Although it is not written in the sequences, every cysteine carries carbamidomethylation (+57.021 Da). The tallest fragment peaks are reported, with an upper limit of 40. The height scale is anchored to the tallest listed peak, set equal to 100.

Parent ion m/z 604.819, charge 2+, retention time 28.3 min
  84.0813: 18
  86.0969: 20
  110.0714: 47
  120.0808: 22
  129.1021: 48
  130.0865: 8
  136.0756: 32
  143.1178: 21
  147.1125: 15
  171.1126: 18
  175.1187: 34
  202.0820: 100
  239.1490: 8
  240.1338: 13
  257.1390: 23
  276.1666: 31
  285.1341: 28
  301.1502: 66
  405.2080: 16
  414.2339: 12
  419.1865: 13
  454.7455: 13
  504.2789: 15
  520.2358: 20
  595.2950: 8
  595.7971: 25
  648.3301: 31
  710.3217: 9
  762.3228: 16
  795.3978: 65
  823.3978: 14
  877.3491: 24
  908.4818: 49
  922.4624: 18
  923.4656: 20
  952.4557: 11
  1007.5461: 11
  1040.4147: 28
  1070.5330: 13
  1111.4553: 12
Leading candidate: SNVLFKDETR
ID confidence: secure, 99%
Modifications: none
Backbone bonds with an ion: 8 of 9
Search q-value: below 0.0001
Protein: Transferrin (A0A7M7QMN1)
Organism: Nasonia vitripennis
Neutral mass: 1207.623 Da
Assignments:
84.0813: imm(K-NH3)
86.0969: imm(L/I)
120.0808: imm(F)
175.1187: y1
202.0820: b2
276.1666: y2
301.1502: b3
405.2080: y3
414.2339: b4
454.7455: y7^2
504.2789: y8^2
520.2358: y4
648.3301: y5
795.3978: y6
908.4818: y7
1007.5461: y8
Probably co-isolated: VAYDDEDVER (2+), giving b2 171.1126, y6 762.3228, y7 877.3491, y8 1040.4147, y9 1111.4553

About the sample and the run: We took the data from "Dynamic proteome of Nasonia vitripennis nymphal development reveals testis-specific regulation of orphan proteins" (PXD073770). The biological source of the sample is Nasonia vitripennis. The digestion used trypsin. The instrument used was Q Exactive HF.